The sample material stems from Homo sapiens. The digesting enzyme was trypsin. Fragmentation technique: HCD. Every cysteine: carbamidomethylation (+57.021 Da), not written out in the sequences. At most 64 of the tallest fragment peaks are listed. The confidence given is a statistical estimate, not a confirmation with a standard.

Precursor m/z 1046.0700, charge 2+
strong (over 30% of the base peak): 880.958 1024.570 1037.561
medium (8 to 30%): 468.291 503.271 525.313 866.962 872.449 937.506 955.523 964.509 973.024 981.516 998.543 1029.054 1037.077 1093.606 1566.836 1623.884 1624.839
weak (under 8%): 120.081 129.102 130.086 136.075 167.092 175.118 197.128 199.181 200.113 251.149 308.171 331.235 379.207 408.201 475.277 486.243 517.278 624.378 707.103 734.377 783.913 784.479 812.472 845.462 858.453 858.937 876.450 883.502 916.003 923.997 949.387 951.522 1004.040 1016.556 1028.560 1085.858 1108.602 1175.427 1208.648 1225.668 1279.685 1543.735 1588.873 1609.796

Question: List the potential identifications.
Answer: (carb)-RFGVPVIADGGIQNVGHIAK (0.99)

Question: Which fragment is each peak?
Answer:
ion	m/z
precursor-NH3++	1037.561
b17++	880.958
b9	998.543
y11	1093.606
b18++	937.506
b17-NH3++	872.449
b4	503.271
b16	1623.884
b15	1566.836
y5	525.313
precursor-H2O++	1037.077
b9-NH3	981.516
b19-NH3++	964.509
b19++	973.024
y4	468.291
b7	812.472
b8	883.502
y13	1279.685
y16	1588.873
y12	1208.648
b15++	783.913
b1	200.113
int. GHI	308.171
immonium F	120.081
y3	331.235
b12	1225.668
y1-H2O	129.102
int. HI	251.149
a7	784.479
a4	475.277
b4-NH3	486.243
y6	624.378
int. VP	197.128
b14++	734.377
y1-NH3	130.086
int. GHIA	379.207
int. NVGH	408.201

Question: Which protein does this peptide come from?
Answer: Inosine-5'-monophosphate dehydrogenase 2 (IMPDH2, P12268), residues 356 to 375.

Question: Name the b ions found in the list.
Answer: b1, b4, b7, b8, b9, b12, b14, b15, b16, b17, b18 and b19.